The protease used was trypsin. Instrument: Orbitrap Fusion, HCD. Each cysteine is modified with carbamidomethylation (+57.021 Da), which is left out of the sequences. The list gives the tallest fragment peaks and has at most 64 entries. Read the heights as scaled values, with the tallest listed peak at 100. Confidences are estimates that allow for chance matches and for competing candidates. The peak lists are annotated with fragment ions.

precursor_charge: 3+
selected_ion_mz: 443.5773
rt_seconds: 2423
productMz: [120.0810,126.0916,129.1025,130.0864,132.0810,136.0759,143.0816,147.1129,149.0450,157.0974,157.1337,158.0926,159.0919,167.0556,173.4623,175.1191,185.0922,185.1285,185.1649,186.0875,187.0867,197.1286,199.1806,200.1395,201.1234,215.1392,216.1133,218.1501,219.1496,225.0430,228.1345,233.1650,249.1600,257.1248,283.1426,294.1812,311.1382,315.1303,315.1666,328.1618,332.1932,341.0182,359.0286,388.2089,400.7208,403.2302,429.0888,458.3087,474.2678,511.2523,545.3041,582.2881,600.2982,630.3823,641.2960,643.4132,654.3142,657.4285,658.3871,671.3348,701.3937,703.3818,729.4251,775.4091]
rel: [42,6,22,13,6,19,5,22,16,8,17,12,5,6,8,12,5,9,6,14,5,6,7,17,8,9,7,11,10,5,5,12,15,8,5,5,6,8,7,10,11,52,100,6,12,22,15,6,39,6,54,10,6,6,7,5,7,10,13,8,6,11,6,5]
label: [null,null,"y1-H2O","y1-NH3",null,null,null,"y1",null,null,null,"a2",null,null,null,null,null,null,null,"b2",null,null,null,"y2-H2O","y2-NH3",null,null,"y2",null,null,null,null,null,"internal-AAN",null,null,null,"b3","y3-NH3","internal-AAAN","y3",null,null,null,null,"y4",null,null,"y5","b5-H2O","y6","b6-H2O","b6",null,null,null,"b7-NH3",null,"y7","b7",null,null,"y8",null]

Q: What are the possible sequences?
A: NAELTAALAAANAK
P(correct): 99%

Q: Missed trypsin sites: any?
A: None present.